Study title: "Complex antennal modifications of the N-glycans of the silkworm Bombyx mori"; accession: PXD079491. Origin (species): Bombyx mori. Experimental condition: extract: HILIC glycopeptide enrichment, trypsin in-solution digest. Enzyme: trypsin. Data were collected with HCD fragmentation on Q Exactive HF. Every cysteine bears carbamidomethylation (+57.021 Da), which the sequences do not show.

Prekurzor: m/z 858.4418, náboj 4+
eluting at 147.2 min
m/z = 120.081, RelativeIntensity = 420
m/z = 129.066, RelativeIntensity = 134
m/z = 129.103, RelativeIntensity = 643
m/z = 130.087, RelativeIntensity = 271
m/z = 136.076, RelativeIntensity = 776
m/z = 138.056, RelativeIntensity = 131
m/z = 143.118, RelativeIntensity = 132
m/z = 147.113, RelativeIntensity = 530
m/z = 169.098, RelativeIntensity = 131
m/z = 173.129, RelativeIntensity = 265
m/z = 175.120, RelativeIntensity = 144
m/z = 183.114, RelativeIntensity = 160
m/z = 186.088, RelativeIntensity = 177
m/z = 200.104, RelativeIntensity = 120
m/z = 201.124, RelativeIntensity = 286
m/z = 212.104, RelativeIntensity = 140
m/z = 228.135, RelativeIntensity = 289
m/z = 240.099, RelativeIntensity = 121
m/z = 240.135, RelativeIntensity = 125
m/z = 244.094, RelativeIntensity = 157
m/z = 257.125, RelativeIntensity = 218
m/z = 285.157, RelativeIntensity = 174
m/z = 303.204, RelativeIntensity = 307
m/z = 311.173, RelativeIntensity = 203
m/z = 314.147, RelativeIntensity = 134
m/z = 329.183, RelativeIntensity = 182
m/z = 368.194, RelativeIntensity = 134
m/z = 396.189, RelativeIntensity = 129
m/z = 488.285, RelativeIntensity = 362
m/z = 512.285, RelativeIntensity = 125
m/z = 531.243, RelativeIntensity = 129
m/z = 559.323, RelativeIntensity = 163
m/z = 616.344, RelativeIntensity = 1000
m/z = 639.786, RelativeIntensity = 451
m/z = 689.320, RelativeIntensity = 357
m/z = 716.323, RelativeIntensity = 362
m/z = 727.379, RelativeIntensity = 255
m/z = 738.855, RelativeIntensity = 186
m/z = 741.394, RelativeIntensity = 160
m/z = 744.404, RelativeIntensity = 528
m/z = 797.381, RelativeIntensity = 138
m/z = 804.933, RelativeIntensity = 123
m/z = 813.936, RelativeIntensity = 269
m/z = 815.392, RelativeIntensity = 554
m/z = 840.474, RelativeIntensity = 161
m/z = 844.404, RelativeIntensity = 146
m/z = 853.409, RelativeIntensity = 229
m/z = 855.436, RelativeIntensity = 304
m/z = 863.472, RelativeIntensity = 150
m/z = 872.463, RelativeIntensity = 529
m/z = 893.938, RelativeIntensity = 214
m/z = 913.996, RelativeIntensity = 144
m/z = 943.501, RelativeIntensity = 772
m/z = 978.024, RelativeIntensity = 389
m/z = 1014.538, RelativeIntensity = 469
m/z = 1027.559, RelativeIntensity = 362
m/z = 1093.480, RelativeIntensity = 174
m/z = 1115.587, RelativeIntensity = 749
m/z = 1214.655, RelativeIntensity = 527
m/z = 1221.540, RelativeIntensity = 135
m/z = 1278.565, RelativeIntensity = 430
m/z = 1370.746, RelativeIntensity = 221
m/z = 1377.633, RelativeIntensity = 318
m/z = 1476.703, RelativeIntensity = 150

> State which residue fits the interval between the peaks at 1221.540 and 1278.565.
The two peaks differ by 57.025; this matches glycine (G), residue mass 57.021.

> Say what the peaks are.
y1 (147.113), y3 (303.204), y5 (488.285), y6 (559.323), y7 (616.344), y8 (744.404), y9 (872.463), y10 (943.501), y11 (1014.538), y12 (1115.587), y13 (1214.655), y15 (1370.746), y17++ (813.936), y18++ (863.472), y19++ (913.996), y20++ (978.024), y21++ (1027.559), b2 (201.124), b5 (531.243), b7 (716.323), b8 (815.392), b10 (1093.480), b11 (1221.540), b12 (1278.565), b13 (1377.633), b14 (1476.703), y1-H2O (129.103), y1-NH3 (130.087), y8-NH3 (727.379), y9-NH3 (855.436), y16-NH3++ (741.394), y17-H2O++ (804.933), b2-H2O (183.114), b8-H2O (797.381), a2 (173.129), int(GA) (129.066), int(QG) (186.088), int(AQ) (200.104), int(QV) (228.135), int(DQ) (244.094), int(QQ) (257.125), int(GQV) (285.157), int(VQT-H2O) (311.173), int(QGQ) (314.147), int(VQT) (329.183), Imm-Y (136.076)

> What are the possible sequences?
VTSDQGQVYDQGVVQTVQQGVVTAAQQGAGQGVK (99%)

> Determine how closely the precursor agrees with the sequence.
The error is +7.5 ppm, given a calculated m/z of 858.4354.

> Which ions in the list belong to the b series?
b2, b5, b7, b8, b10, b11, b12, b13 and b14.